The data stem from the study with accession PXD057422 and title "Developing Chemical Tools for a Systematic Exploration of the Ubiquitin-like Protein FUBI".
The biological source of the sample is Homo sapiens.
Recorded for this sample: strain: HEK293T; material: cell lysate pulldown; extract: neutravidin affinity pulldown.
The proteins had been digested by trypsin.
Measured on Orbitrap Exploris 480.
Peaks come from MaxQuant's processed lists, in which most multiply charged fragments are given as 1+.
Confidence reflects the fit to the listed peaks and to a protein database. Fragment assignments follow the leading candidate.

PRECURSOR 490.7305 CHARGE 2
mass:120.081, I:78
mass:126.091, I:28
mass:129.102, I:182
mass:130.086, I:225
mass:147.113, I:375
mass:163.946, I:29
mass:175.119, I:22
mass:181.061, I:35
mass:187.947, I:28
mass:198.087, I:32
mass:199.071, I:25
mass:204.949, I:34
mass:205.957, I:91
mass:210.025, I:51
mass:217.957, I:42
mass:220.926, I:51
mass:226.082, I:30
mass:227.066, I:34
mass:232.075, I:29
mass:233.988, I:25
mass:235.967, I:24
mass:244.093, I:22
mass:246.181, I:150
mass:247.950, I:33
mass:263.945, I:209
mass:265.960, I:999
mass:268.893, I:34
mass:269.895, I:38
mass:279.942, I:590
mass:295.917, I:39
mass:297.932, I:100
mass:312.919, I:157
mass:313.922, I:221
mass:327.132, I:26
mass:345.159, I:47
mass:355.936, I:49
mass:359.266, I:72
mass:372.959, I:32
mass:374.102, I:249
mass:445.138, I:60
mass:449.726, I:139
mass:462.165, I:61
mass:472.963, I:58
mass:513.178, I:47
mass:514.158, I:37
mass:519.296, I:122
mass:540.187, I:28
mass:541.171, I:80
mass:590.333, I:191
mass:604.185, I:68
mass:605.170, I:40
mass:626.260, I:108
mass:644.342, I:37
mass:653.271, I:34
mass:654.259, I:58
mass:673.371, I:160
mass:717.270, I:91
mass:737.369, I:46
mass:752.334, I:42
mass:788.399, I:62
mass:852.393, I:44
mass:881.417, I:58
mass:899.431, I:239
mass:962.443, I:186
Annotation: 147.113 = y1+ +K | 246.181 = y2+ +V | 519.296 = y4+ +IC[+57.0215] | 852.393 = y7+ +M[+15.9949]EG | 462.165 = b4+ | 129.102 = y1-H2O+ | 130.086 = y1-NH3+ | 788.399 = y7-CH4SO+ | 445.138 = b4-NH3+ | 717.270 = b6-H2O+
Likeliest peptide: QM[+15.9949]EGIC[+57.0215]VK
P(correct): 0.80
Next best: QM[+15.9949]EGC[+57.0215]IVK (prob. 0.15)